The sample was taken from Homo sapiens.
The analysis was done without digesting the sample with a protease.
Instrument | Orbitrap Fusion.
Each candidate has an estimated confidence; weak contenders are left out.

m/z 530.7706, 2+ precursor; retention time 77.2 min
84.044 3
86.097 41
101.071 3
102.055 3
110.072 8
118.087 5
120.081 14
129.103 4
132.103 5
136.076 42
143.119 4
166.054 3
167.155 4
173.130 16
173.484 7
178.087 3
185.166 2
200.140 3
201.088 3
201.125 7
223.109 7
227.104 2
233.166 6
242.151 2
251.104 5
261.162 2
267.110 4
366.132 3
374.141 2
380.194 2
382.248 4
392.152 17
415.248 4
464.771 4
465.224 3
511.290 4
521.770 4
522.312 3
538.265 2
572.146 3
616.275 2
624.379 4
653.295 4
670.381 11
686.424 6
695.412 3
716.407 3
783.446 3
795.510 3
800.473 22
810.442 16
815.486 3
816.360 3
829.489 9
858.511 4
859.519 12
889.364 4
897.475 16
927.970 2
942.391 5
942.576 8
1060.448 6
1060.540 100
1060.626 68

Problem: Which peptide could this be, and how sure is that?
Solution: YSDALEHLL
Confidence in the match: 99%

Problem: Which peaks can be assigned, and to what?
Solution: 132.103 y1; 382.248 y3; 511.290 y4; 624.379 y5; 695.412 y6; 810.442 y7; 897.475 y8; 251.104 b2; 366.132 b3; 816.360 b7; 465.224 b8(2+); 223.109 a2; 521.770 precursor-H2O(2+); 1060.540 precursor; 380.194 LEH internal; 84.044 imm. E-H2O; 86.097 imm. L/I; 102.055 imm. E; 110.072 imm. H; 136.076 imm. Y